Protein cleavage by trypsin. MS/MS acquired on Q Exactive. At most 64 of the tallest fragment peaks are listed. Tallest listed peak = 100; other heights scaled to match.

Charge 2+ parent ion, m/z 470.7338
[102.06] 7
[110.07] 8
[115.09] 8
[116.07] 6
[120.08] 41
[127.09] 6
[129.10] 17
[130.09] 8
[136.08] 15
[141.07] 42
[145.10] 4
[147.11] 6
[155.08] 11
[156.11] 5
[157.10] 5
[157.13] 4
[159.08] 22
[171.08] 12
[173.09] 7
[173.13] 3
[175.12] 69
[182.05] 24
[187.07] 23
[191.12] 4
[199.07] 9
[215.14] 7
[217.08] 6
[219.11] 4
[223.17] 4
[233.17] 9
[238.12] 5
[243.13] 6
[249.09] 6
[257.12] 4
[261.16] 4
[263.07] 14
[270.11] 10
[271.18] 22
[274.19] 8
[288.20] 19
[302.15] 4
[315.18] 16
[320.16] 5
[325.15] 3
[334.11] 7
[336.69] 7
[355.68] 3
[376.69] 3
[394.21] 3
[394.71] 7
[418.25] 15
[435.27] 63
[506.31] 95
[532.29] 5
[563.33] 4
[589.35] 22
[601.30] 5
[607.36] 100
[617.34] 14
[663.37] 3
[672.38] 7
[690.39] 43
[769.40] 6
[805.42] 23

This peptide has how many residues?
The peptide has 8 residues.

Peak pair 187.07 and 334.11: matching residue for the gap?
The separation is 147.04, consistent with methionine (M) with oxidation at residue mass 147.04.

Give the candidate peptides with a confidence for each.
ADM[+15.9949]TAFLR (0.99)

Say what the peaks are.
immonium F at 120.08; internal TA-CO at 145.10; internal TA-H2O at 155.08; a2 at 159.08; internal TA at 173.09; y1 at 175.12; b2 at 187.07; internal AF-CO at 191.12; internal AF at 219.11; internal FL-CO at 233.17; internal M[+15.9949]T at 249.09; internal FL at 261.16; internal DM[+15.9949] at 263.07; b3-CH4SO at 270.11; y2-NH3 at 271.18; y2 at 288.20; internal TAF-H2O at 302.15; internal TAF at 320.16; b3 at 334.11; y3-NH3 at 418.25; y3 at 435.27; y4 at 506.31; y5-H2O at 589.35; y5 at 607.36; y6-CH4SO at 690.39

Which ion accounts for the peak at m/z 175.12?
The peak at m/z 175.12 is the ion y1, which here means the last residue (R), charge 1+.